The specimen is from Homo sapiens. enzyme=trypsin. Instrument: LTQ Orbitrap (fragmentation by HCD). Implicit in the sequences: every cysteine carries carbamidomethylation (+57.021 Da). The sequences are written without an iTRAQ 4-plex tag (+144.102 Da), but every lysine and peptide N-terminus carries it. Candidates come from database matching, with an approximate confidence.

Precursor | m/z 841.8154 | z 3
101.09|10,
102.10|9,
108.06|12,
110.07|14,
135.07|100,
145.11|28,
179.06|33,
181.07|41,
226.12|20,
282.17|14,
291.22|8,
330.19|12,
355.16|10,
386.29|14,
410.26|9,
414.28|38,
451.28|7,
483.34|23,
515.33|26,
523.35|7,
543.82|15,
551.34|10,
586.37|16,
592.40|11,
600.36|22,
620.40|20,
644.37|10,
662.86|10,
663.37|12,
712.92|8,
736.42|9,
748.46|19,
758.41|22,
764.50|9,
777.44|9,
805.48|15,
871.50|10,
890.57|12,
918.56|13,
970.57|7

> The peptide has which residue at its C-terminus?
R, that is, arginine.

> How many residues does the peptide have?
A total of 19 residues.

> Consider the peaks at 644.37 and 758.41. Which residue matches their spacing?
The gap amounts to 114.04; the matching residue is asparagine (N) at residue mass 114.04.

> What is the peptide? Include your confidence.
{"HPIKHQGLPQEVLNENLLR": "99%"}

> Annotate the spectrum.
{"110.07": "H immonium", "145.11": "intact tag", "282.17": "b1", "355.16": "int. PQE", "451.28": "b5++", "483.34": "int. PIK", "515.33": "y4", "523.35": "int. IKH", "543.82": "b7++", "600.36": "b8++", "620.40": "int. PIKH", "644.37": "y5", "662.86": "y11++", "663.37": "y11++ M+1", "712.92": "b10++", "748.46": "int. PIKHQ", "758.41": "y6", "764.50": "b4", "777.44": "b11++", "805.48": "int. PIKHQG", "871.50": "y7", "970.57": "y8"}

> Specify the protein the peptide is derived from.
Alpha-S1-casein (CSN1S1, P02662, Bos taurus), residues 19 to 37.

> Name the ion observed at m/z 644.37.
Assignment for m/z 644.37: y5, i.e. the last 5 residues (ENLLR), charge 1+.

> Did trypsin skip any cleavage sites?
1, namely after K4.